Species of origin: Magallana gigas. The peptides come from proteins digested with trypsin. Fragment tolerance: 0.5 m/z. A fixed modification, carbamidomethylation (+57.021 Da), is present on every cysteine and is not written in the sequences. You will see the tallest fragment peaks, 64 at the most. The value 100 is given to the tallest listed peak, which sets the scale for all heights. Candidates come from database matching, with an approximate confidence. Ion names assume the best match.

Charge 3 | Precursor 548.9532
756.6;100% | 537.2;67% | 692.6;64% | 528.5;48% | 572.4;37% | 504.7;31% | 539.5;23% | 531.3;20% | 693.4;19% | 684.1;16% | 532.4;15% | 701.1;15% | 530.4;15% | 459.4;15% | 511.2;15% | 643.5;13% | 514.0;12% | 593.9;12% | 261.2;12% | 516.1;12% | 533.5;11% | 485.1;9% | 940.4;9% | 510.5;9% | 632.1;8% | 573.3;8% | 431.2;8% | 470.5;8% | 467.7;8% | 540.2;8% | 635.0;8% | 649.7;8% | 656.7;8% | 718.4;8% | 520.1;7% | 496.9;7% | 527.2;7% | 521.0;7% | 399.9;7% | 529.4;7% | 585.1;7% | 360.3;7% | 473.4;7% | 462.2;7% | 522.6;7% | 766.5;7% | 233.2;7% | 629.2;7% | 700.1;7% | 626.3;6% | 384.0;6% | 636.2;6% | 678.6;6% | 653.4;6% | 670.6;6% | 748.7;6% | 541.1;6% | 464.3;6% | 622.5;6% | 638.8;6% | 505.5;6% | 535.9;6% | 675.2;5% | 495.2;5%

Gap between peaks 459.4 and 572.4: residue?
They sit 113.0 apart, and that matches leucine or isoleucine (L/I) (residue mass 113.1).

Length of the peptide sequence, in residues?
14 residues.

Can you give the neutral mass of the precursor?
It comes to 1643.838 Da, via (m/z − 1.00728) × 3.

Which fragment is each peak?
718.4 y6, 537.2 y9(2+), 593.9 y10(2+), 643.5 y11(2+), 766.5 y13(2+), 261.2 b2, 360.3 b3, 459.4 b4, 572.4 b5, 399.9 b7(2+), 464.3 b8(2+), 692.6 b12(2+), 756.6 b13(2+), 233.2 a2, 528.5 b9(2+) or y9-H2O(2+), 573.3 b5 M+1

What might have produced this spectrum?
1. LFVVIPEEEKQAQD (99%)

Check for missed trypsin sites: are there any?
1 skipped, after K10.